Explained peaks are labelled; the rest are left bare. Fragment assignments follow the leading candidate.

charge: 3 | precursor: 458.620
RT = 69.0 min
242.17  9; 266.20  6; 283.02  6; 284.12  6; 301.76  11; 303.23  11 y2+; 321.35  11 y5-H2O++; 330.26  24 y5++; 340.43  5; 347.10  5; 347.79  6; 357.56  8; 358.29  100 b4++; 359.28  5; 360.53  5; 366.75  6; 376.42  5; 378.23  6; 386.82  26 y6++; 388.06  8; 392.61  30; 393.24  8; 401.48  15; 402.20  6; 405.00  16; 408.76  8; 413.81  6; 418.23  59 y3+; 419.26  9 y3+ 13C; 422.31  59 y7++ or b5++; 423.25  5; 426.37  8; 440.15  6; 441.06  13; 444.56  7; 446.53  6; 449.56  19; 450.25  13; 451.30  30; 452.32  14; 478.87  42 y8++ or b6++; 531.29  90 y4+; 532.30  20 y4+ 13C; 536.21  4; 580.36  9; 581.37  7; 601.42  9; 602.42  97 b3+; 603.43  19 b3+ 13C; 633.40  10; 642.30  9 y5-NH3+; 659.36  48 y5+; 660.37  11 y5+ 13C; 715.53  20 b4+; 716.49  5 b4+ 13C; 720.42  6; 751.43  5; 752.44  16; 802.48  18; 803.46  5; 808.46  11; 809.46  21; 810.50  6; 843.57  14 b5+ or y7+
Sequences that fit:
#1 [TMTpro]-LLALQLDQR | 99%
PTMs: a TMTpro tag on the N-terminus
Calculated mass: 1372.8363 Da
Matched intensity: 61%
Protein: Retinol dehydrogenase 5 (RDH5, Q92781)
Observed mass: 1372.838 Da
Residues the ladder does not order: L1-A3, Q8-R9

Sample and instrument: Sample source (organism): Homo sapiens. Experimental condition: material: retina (macular punch inferior to fovea); mixed in multiplex: post-mortem interval 12 h and 18 h, 7 donors; fraction: high pH fraction 32% acetonitrile. Peptides were produced with trypsin as the protease. Fragmentation was carried out by CID, with Orbitrap Eclipse as the instrument. MS2 resolution: low (0.5 m/z tolerance).